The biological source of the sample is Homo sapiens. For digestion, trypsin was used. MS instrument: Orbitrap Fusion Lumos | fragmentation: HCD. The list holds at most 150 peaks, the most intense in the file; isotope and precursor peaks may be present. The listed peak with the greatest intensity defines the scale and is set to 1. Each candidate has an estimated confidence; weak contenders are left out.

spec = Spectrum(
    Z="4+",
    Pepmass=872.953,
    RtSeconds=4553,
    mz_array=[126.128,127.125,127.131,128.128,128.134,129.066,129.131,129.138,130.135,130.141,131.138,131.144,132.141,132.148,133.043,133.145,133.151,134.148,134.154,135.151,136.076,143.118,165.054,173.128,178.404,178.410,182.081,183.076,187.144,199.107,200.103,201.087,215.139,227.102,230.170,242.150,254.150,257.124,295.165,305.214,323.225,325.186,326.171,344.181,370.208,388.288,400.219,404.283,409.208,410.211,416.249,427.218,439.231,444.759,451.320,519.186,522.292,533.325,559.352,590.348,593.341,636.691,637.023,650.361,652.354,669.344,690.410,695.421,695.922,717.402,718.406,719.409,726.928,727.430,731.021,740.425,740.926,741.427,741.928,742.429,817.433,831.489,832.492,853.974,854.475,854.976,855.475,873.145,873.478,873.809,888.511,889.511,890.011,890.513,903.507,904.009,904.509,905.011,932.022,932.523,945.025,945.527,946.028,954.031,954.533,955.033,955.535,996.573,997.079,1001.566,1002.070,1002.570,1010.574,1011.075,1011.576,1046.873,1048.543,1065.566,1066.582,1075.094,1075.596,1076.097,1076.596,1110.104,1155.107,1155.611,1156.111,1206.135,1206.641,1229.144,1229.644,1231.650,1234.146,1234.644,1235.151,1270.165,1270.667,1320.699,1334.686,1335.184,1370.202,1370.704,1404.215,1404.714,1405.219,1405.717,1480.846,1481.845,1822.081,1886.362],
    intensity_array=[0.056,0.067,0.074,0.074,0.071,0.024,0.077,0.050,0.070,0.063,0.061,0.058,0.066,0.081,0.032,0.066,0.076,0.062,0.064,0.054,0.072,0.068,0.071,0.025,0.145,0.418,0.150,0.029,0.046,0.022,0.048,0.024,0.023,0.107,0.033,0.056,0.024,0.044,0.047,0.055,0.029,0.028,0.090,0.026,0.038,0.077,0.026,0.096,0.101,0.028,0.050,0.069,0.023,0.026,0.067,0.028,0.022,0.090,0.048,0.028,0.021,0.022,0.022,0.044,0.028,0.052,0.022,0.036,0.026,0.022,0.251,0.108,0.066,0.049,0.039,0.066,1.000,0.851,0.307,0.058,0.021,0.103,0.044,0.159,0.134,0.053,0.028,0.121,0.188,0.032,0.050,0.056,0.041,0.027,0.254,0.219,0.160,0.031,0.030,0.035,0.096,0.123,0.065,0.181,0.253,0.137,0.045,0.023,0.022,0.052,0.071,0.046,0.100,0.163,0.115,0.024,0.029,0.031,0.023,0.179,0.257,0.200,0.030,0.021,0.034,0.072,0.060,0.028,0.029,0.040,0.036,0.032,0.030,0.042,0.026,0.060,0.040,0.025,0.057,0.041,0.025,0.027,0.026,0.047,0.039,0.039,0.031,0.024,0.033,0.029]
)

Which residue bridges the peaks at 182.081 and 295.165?
The separation is 113.084, consistent with leucine or isoleucine (L/I) at residue mass 113.084.

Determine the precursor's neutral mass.
Using (m/z − 1.00728) × 4, the mass is 3487.783 Da.

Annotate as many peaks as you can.
182.081 [y1+] | 295.165 [y2+] | 404.283 [b1+] | 533.325 [b2+] | 590.348 [b3+] | 718.406 [b4+] | 831.489 [b5+] | 888.511 [b6+] | 1048.543 [b7+] | 1480.846 [b8+] | 740.926 [b8++] | 853.974 [b10++] | 903.507 [b11++] | 954.031 [b12++] | 1010.574 [b13++] | 1075.094 [b14++] | 1155.107 [b15++] | 1234.146 [b17++] | 945.025 [b12-H2O++] | 1001.566 [b13-H2O++] | 1404.215 [b21-H2O++] | 690.410 [a4+] | 129.066 [int(GA)] | 183.076 [int(AE-H2O)] | 187.144 [int(TI-CO)] | 199.107 [int(PE-CO)] | 200.103 [int(QA)] | 201.087 [int(AE)] | 215.139 [int(TI)] | 227.102 [int(PE)] | 242.150 [int(QL)] | 257.124 [int(QAG)] | 326.171 [int(PEV)] | 344.181 [int(TIE)] | 370.208 [int(IQAG)] | 400.219 [int(ASIQ)] | 427.218 [int(PEVT)] | 593.341 [int(C(+57.02)K(+304.21))] | 650.361 [int(GC(+57.02)K(+304.21))] | 669.344 [int(PEVTIE)] | 133.043 [Imm-C(cam)] | 136.076 [Imm-Y] | 305.214 [intact tag] | 126.128 [reporter ion] | 127.125 [reporter ion] | 127.131 [reporter ion] | 128.128 [reporter ion] | 128.134 [reporter ion] | 129.131 [reporter ion] | 129.138 [reporter ion] | 130.135 [reporter ion] | 130.141 [reporter ion] | 131.138 [reporter ion] | 131.144 [reporter ion] | 132.141 [reporter ion] | 132.148 [reporter ion] | 133.145 [reporter ion] | 133.151 [reporter ion] | 134.148 [reporter ion] | 134.154 [reporter ion] | 135.151 [reporter ion] | 719.409 [b4+ M+1] | 741.427 [b8++ M+1] | 741.928 [b8++ M+2] | 742.429 [b8++ M+3] | 832.492 [b5+ M+1] | 854.475 [b10++ M+1] | 854.976 [b10++ M+2] | 855.475 [b10++ M+3] | 889.511 [b6+ M+1] | 890.513 [b6+ M+2] | 904.009 [b11++ M+1] | 904.509 [b11++ M+2] | 905.011 [b11++ M+3] | 945.527 [b12-H2O++ M+1] | 946.028 [b12-H2O++ M+2] | 954.533 [b12++ M+1] | 955.033 [b12++ M+2] | 955.535 [b12++ M+3] | 1002.070 [b13-H2O++ M+1] | 1002.570 [b13-H2O++ M+2] | 1011.075 [b13++ M+1] | 1011.576 [b13++ M+2] | 1075.596 [b14++ M+1] | 1076.097 [b14++ M+2] | 1076.596 [b14++ M+3] | 1155.611 [b15++ M+1] | 1156.111 [b15++ M+2] | 1234.644 [b17++ M+1] | 1235.151 [b17++ M+2] | 1404.714 [b21-H2O++ M+1] | 1405.219 [b21-H2O++ M+2] | 1405.717 [b21-H2O++ M+3] | 1481.845 [b8+ M+1]

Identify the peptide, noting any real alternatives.
(+304.21)-VEGQLGC(+57.02)K(+304.21)PEVTIEC(+57.02)TGAEASIQAGIY
Confidence: confident